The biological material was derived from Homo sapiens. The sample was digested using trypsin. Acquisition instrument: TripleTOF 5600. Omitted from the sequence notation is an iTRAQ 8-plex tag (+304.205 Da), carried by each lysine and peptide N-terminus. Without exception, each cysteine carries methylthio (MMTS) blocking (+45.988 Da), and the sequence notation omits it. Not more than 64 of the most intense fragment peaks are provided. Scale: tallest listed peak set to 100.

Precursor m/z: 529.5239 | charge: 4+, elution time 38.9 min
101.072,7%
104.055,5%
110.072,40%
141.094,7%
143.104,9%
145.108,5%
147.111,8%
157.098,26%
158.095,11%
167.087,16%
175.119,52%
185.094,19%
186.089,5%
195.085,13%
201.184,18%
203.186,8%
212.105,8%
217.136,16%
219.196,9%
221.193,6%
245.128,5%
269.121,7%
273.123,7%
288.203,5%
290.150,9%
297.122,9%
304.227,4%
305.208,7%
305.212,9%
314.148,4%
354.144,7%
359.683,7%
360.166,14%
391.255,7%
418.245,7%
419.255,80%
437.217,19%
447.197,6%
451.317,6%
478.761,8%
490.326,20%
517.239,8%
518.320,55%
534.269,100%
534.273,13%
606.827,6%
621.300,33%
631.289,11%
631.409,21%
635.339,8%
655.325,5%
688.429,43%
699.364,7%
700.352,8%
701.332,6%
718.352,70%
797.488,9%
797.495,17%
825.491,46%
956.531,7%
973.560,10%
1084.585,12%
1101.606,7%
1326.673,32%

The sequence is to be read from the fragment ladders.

The precursor is at m/z 529.5239, its charge is 4+, and its neutral mass is 2114.066 Da.

y ladder (C-terminus first), start = water + proton (19.018):
y1 175.119: +156.101 = R
y2 290.150: +115.031 = D
y3 437.217: +147.067 = F
y4 534.269: +97.052 = P
y5 621.300: +87.031 = S
y6 718.352: +97.052 = P
Intact peptide (MH+) less the final y ion: 1396.72 = a gap that this step does not resolve

The b-ion series, read from the N-terminus, with a start of 1.007 (one proton):
b1 419.255: +418.248 = N with the terminal +304.21
b2 518.320: +99.065 = V
b3 631.409: +113.089 = L/I
b4 688.429: +57.020 = G
b5 825.491: +137.062 = H
b6 956.531: +131.040 = M
b7 1084.585: +128.054 = Q
b? 1326.673: +242.088 = a gap that may be N + Q (this step gives no order)

Between the cleavages of b 1326.673 and y 718.352, by the precursor mass: 71.06 = A

That gives NVLGHMQ<gap 242.088>APSPFDR; these steps do not settle the rest. L is written for L/I.

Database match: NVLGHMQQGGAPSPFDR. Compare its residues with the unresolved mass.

242.088 Da is QGG, whose residues add up to 242.102.
Peptide mass: 2114.063 Da (calculated).

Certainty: almost certain, 99%
Labelled peaks: 175.12 [y1], 290.15 [y2], 437.22 [y3], 534.27 [y4], 621.30 [y5], 718.35 [y6], 359.68 [y6^2], 419.26 [b1], 518.32 [b2], 631.41 [b3], 688.43 [b4], 825.49 [b5], 956.53 [b6], 478.76 [b6^2], 1084.59 [b7], 606.83 [b8^2], 635.34 [b9^2], 1326.67 [b10], 699.36 [b11^2], 158.10 [y1-NH3], 273.12 [y2-NH3], 517.24 [y4-NH3], 700.35 [y6-H2O], 701.33 [y6-NH3], 655.33 [b10-NH3^2], 391.26 [a1], 490.33 [a2], 797.50 [a5], 157.10 [internal PS-CO], 185.09 [internal PS], 186.09 [internal QG], 217.14 [internal PF-CO], 245.13 [internal PF], 314.15 [internal QQG], 101.07 [immonium Q], 104.06 [immonium M], 110.07 [immonium H], 305.21 [whole tag]